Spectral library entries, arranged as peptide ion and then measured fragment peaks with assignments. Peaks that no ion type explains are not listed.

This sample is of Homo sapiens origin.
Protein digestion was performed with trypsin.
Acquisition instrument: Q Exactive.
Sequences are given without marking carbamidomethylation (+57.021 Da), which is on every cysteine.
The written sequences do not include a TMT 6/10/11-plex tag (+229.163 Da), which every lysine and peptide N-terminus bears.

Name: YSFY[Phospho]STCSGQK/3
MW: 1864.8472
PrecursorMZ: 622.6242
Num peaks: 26
133.043 5 imm C(cam)
145.061 1 internal-SG
216.042 23 imm Y(ph)
220.075 2 internal-CS-CO
230.170 4 cleaved tag
248.070 3 internal-CS
252.671 2 y2++
262.086 1 internal-TC
273.120 1 internal-SGQ
376.276 49 y1+
393.234 7 b1+
404.714 7 y5++
480.268 8 b2+
487.309 8 y2-NH3+
504.336 26 y2+
544.332 10 y3-NH3+
561.358 79 y3+
609.325 7 b3-H2O+
627.337 76 b3+
648.390 100 y4+
808.421 28 y5+
870.365 89 b4+
939.388 43 b5-H2O+
957.397 39 b5+
1040.435 64 b6-H2O+
1058.446 43 b6+
Chance of being right: 99%

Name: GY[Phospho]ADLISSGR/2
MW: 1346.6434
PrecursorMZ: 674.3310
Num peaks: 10
158.092 2 y1-NH3+
175.119 7 y1+
215.113 2 y2-NH3+
216.042 4 imm Y(ph)
232.140 4 y2+
319.172 5 y3+
406.204 17 y4+
632.372 82 y6+
716.289 100 b4+
942.457 83 b6+
Chance of being right: 99%

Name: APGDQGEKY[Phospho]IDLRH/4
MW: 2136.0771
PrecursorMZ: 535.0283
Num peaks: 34
101.071 1 imm Q
110.072 1 imm H
156.077 5 y1+
187.071 1 internal-GE
213.134 4 y3++
216.042 11 imm Y(ph)
270.108 4 internal-PGD
270.192 2 internal-LR
301.211 19 b1+
312.177 3 y2+
327.190 3 y5++
418.558 2 y7+++
425.261 46 y3+
448.704 5 y6++
455.285 40 b3+
480.581 4 y9+++
530.775 8 precursor-NH3++++
531.024 7 precursor-NH3++++ isotope
540.288 36 y4+
544.333 6 internal-GEK
570.312 100 b4+
601.298 6 internal-KY[Phospho]
612.838 8 b8-NH3++
621.353 11 b8++
627.335 38 y7++
653.372 20 y5+
682.850 13 y8-H2O++
691.857 11 y8++
698.366 17 b5+
720.367 84 y9++
755.392 17 b6+
775.882 14 y10-NH3++
829.408 13 internal-KY[Phospho]ID
896.400 18 y6+
Chance of being right: 99%